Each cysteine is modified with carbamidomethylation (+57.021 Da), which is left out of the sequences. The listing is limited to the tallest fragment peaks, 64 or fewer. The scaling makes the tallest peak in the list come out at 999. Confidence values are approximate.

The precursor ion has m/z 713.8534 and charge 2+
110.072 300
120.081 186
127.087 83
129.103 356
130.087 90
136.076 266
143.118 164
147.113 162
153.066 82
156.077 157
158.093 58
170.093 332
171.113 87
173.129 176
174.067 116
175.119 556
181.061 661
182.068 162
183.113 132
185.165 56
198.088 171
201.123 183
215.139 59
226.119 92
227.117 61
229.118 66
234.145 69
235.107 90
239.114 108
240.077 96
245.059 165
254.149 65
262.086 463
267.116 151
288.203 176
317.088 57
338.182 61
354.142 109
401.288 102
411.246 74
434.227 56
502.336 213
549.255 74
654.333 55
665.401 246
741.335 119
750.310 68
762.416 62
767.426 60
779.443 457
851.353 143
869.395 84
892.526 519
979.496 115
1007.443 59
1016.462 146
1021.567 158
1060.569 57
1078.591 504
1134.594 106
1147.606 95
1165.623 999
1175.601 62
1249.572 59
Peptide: NM[Oxidation]SGELNYTIIR, 0.99
PTMs: oxidation on M2
Molecular formula: C60H99N17O21S
Monoisotopic mass: 1425.6922 Da
Mass error: +0.0 ppm
Explained intensity: 47%
Bonds covered: 10 of 11
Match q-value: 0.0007
Observed mass: 1425.692 Da
Stretches of unproven order: N1-M2
Fragment annotation:
- y10, 1165.62
- y1, 175.12
- y7, 892.53
- y9, 1078.59
- b2, 262.09
- y6, 779.44
- imm(Y), 136.08
- y5, 665.40
- y4, 502.34
- y2, 288.20
- b2-CH4SO, 198.09
- b2-NH3, 245.06
- y8, 1021.57
- y3, 401.29
- y10-H2O, 1147.61
- y6-NH3, 762.42
- int. TI, 215.14
- y1-NH3, 158.09

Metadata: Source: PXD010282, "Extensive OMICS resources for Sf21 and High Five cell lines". The study covers Spodoptera frugiperda and Trichoplusia ni. The sample: strain: Sf21; material: cells; extract: tryptic peptides, high pH reversed-phase prefractionated; method: MaxQuant Andromeda peak list, HCD FTMS. The digesting enzyme was trypsin. The peak lists were processed by MaxQuant, which moves fragments of known charge to their 1+ m/z.